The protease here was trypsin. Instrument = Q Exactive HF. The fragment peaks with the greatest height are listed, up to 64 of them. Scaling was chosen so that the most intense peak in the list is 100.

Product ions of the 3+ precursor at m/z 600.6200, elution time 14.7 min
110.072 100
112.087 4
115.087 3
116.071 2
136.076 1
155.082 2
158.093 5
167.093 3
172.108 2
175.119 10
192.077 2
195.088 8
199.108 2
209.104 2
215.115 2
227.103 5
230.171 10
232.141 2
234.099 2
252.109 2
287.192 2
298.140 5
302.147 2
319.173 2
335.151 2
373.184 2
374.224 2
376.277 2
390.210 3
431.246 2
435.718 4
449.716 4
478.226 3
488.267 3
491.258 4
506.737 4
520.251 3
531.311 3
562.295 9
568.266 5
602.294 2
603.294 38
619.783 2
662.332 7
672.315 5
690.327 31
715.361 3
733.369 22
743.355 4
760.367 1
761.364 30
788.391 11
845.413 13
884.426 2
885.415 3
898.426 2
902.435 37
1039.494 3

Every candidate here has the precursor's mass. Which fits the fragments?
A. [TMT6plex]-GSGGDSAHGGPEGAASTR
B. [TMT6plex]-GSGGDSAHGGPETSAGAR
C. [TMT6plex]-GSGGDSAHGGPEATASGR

C fits best.

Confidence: 90%
Annotation:
y1 +R: 175.119
y2 +G: 232.141
y3 +S: 319.173
y4 +A: 390.210
y5 +T: 491.258
y6 +A: 562.295
y8 +PE: 788.391
y9 +G: 845.413
y10 +G: 902.435
y11 +H: 1039.494
y11^2: 520.251
b1 +[TMT6plex]-G: 287.192
b2 +S: 374.224
b3 +G: 431.246
b4 +G: 488.267
b5 +D: 603.294
b6 +S: 690.327
b7 +A: 761.364
b8 +H: 898.426
b8^2: 449.716
b9^2 +G: 478.226
b10^2 +G: 506.737
b12^2 +PE: 619.783
y1-NH3: 158.093
y2-NH3: 215.115
y3-NH3: 302.147
y4-NH3: 373.184
y10-H2O: 884.426
y10-NH3: 885.415
b6-H2O: 672.315
b7-H2O: 743.355
a6: 662.332
a7: 733.369
internal-GP: 155.082
internal-HG-CO: 167.093
internal-HG: 195.088
internal-PE-CO: 199.108
internal-AH: 209.104
internal-PE: 227.103
internal-HGG: 252.109
internal-PEA: 298.140
imm H: 110.072
imm R-NH3: 112.087
intact tag: 230.171